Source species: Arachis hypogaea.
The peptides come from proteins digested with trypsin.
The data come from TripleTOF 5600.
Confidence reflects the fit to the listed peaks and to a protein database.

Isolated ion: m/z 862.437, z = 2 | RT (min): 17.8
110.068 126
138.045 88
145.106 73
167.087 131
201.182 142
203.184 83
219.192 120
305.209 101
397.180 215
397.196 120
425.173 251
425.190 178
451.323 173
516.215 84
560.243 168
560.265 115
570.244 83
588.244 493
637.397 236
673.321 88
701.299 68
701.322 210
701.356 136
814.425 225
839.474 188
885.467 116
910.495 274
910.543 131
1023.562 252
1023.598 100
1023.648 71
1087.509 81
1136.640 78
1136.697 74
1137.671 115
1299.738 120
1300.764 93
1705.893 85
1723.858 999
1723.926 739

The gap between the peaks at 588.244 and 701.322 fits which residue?
Here the gap is 113.078, a match for leucine or isoleucine (L/I) with its residue mass of 113.084.

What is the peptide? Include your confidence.
TEGHYIIASDWK(itraq8) - 99%

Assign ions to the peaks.
b4 (425.173), y1 (451.323), b5 (588.244), y2 (637.397), b6 (701.322), b7 (814.425), y5 (910.495), y6 (1023.562), b10 (1087.509), y7 (1136.640), y8 (1299.738)

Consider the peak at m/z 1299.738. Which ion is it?
Ion: y8. m/z: 1299.738. Corresponds to the last 8 residues (YIIASDWK), charge 1+.

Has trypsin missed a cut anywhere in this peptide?
Count: 0.